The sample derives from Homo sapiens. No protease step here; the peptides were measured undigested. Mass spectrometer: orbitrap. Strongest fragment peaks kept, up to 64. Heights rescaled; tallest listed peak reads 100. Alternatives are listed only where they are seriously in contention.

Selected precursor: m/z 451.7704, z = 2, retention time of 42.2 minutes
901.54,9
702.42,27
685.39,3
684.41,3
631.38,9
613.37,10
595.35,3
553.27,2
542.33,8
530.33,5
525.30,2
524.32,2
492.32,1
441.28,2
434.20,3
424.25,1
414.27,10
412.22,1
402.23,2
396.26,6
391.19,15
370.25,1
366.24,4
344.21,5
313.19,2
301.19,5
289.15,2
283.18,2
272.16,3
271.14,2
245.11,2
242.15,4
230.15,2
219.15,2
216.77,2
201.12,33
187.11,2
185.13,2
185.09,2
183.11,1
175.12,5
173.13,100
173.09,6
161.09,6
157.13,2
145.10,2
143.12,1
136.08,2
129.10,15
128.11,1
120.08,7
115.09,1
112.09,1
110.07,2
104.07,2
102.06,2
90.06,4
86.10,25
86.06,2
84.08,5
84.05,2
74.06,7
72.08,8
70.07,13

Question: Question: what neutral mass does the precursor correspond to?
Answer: It comes to 901.526 Da, via (m/z − 1.00728) × 2.

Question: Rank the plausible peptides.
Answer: SLATKIQAA
Posterior probability: 99%

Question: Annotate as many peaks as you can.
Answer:
- 173.13: a2+
- 201.12: b2+
- 702.42: y7+
- 86.10: imm L/I
- 414.27: internal LATK
- 613.37: y6-H2O+
- 631.38: y6+
- 74.06: imm T
- 161.09: y2+
- 301.19: internal ATK
- 84.08: imm K-NH3
- 530.33: y5+
- 242.15: b5-H2O++
- 90.06: y1+
- 684.41: y7-H2O+
- 685.39: y7-NH3+
- 272.16: b3+
- 289.15: y3+
- 271.14: y3-H2O+
- 402.23: y4+
- 84.05: imm Q-NH3
- 441.28: internal KIQA
- 313.19: internal IQA
- 230.15: internal TK
- 157.13: internal LA-CO
- 283.18: internal ATK-H2O
- 185.13: internal LA
- 183.11: b2-H2O+
- 370.25: internal KIQ